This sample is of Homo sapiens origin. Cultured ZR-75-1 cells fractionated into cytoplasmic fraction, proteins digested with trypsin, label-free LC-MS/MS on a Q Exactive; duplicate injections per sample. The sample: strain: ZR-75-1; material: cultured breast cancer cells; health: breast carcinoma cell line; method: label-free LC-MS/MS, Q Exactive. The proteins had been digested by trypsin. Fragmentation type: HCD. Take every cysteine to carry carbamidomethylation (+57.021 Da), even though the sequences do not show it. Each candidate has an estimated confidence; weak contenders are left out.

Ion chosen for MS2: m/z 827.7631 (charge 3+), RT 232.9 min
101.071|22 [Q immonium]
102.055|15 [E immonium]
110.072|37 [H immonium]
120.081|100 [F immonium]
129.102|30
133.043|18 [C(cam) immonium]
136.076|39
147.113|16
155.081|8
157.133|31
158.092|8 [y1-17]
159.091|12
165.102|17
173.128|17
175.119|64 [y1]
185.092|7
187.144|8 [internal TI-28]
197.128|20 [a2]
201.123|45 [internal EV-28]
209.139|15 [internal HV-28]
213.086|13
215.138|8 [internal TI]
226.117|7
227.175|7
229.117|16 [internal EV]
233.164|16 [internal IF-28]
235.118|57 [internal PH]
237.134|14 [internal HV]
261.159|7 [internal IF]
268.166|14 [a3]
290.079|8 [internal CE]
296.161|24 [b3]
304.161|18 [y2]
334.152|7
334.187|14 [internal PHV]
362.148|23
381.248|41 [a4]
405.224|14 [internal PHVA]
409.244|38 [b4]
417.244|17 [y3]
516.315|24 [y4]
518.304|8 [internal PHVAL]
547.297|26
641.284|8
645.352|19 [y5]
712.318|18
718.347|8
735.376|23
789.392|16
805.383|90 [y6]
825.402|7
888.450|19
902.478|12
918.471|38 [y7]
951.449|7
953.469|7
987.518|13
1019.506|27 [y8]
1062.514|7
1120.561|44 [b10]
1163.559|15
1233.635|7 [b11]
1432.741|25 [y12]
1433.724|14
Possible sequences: {"(-17.03)-QLAIFCPHVALQTTICEVLER": "very strong"}
Monoisotopic mass: 2480.2556 Da | Mass error: +4.8 ppm | Intensity explained: 68% | Cleavages seen: 13 of 20 | Precursor neutral mass: 2480.267 Da